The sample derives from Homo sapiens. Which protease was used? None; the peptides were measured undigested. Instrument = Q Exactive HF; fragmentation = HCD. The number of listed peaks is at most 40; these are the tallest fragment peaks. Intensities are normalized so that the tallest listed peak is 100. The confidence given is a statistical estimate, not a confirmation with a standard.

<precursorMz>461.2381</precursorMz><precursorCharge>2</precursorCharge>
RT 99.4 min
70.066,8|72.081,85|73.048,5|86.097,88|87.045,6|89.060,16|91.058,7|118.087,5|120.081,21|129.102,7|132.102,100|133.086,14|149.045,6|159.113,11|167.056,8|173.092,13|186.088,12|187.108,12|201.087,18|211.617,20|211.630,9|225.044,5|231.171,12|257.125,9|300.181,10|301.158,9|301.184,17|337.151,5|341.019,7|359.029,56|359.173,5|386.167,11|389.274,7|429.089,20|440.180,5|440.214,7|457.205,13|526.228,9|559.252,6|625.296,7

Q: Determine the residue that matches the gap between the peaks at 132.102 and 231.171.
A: With a residue mass of 99.068, valine (V) matches the gap of 99.069.

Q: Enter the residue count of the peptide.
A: Number of residues: 9.

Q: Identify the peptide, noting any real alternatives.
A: AEANAFSVL
ID confidence: confident, 98%
Competing matches: none found

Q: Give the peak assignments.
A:
mz,ion
72.081,imm. V
86.097,imm. L/I
120.081,imm. F
132.102,y(1)
159.113,int(SV-CO)
173.092,a(2)
186.088,int(AN)
187.108,int(SV)
201.087,b(2)
231.171,y(2)
257.125,int(ANA)
386.167,b(4)
440.180,b(5)-NH3
457.205,b(5)

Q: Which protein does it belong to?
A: Cytochrome b-c1 complex subunit 2, mitochondrial (UQCRC2, P22695), residues 281 to 289.

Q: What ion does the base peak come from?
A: Peak m/z 132.102 -> y(1): the last residue (L), charge 1+.

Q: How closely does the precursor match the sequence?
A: The theoretical value, m/z 461.2374, yields a relative error of +1.4 ppm.